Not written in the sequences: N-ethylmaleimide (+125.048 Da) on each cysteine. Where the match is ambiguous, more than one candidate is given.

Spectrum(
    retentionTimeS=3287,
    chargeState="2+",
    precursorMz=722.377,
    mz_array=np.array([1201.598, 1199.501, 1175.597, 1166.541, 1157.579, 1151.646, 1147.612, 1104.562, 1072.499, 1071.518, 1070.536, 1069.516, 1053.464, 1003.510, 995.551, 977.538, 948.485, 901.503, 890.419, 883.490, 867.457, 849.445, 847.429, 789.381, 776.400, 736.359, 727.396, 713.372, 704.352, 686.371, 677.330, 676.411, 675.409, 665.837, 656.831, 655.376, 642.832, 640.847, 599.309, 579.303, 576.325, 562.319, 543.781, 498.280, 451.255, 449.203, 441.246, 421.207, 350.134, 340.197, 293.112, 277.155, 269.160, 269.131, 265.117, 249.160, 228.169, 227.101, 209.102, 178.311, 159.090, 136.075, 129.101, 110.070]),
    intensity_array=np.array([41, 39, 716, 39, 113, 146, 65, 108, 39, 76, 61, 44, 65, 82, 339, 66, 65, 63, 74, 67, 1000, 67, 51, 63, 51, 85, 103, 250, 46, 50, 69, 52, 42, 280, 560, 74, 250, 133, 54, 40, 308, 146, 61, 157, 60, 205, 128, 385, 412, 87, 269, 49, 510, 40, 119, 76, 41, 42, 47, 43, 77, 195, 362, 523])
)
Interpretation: YEGVKPDTITAHI
Posterior probability: 0.99
Not ruled out: none
Monoisotopic mass: 1442.7405 Da
Matched intensity: 73%
Backbone bonds with an ion: 11 of 12
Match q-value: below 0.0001
Precursor neutral mass: 1442.739 Da
Stretches of unproven order: P6-D7
Ions assigned:
y2 269.160
y3 340.197
y4 441.246
y6 655.376
y8 867.457
y9 995.551
y9++ 498.280
y11 1151.646
y11++ 576.325
y12++ 640.847
b2 293.112
b3 350.134
b4 449.203
b7 789.381
b8 890.419
b9 1003.510
b10 1104.562
b11 1175.597
b12++ 656.831
y8-H2O 849.445
y9-H2O 977.538
b10-H2O++ 543.781
b11-H2O 1157.579
b11-H2O++ 579.303
a2 265.117
a4 421.207
precursor-H2O++ 713.372
int AH 209.102
int VK 228.169
immonium H 110.070
immonium Y 136.075

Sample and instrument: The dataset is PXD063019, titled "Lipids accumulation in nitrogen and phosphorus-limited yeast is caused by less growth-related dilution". Species listed for the study: Yarrowia lipolytica and Rhodotorula toruloides. Sample details: strain: IFO0880; material: cells; method: label-free data-dependent acquisition, Orbitrap Fusion Lumos. Digested with trypsin. Fragmentation technique: HCD.